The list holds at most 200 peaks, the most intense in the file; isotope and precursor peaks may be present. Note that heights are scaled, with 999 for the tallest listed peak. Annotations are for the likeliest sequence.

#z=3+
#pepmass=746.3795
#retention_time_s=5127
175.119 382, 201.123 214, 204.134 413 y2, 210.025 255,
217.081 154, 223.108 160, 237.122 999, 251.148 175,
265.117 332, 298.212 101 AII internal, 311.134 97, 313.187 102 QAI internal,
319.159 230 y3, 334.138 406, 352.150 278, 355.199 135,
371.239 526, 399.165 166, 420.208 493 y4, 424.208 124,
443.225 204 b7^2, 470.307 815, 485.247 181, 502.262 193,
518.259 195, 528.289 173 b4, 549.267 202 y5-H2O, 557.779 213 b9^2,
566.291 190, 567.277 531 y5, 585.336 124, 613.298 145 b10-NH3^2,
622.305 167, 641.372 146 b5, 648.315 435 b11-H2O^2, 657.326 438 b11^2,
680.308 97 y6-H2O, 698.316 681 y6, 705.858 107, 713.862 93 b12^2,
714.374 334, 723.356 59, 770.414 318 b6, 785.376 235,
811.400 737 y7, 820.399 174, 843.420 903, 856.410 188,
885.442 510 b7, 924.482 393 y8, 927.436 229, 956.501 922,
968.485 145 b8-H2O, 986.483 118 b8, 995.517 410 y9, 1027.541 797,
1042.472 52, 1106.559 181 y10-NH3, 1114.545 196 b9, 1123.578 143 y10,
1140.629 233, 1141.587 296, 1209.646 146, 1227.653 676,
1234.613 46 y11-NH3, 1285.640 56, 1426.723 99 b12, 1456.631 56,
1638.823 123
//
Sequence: KRNELEDTQQAIIMFTDGK
Confidence: 0.99
Modified residues: none; Elemental formula: C95H157N27O33S; Precursor error: +0.4 ppm; Matched intensity: 40%; Bonds covered: 14 of 18; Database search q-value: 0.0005; From protein: C3/C5 convertase (LOC106569366, A0A1S3LZP4); Location: 356-374; Species: Salmo salar; Observed mass: 2236.117 Da
Likely co-fragmented peptide: TYSLAIEEDVPVR/2 at m/z 746.39, with y1 (175.119), b2 (265.117), b3 (352.150), y3 (371.239), y4 (470.307), y5 (585.336), y6 (714.374), y7 (843.420), y8 (956.501), y9 (1027.541), y10 (1140.629), y11 (1227.653)

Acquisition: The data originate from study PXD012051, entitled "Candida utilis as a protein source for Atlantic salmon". The material is from Salmo salar. Recorded for this sample: material: blood plasma. Peptides were generated by digestion with trypsin. Spectra from Q Exactive.